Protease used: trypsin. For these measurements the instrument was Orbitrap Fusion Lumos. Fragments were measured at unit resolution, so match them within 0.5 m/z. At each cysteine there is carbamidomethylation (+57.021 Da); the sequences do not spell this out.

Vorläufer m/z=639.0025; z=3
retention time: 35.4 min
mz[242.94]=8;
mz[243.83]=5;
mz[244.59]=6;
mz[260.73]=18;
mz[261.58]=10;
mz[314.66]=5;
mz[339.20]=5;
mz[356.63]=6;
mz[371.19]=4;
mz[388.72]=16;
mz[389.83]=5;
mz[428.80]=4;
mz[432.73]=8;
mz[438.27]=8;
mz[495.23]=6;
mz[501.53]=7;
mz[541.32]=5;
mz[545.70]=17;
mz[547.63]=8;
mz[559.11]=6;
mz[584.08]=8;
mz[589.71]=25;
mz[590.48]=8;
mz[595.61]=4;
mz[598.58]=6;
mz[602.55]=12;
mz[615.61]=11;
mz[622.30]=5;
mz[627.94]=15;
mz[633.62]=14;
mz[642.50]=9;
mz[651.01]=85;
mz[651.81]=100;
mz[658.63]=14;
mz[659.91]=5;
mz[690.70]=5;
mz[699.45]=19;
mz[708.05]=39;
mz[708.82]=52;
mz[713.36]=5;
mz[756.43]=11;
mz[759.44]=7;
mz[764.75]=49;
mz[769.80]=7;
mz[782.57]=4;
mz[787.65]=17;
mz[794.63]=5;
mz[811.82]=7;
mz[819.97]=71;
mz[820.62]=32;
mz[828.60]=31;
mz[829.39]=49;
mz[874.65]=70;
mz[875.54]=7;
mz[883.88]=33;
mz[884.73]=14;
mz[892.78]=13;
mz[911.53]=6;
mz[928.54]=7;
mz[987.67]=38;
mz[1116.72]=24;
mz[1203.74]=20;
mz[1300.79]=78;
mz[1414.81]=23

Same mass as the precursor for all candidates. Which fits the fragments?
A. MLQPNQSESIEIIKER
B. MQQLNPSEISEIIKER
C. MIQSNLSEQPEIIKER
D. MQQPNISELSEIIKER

Answer: B (MQQLNPSEISEIIKER). Matches (b and y ions) = 12 for A, 20 for B, 6 for C and 14 for D.

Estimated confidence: 99%
Interpreted peaks: 371.19 b3-NH3 | 501.53 b4 | 559.11 y9++ | 602.55 y10++ | 651.01 y11++ | 658.63 y5 | 708.05 y12++ | 764.75 y13++ | 787.65 y6 | 828.60 y14++ | 874.65 y7 | 875.54 y7 13C | 892.78 y15++ | 911.53 b8-NH3 | 928.54 b8 | 987.67 y8 | 1116.72 y9 | 1203.74 y10 | 1300.79 y11 | 1414.81 y12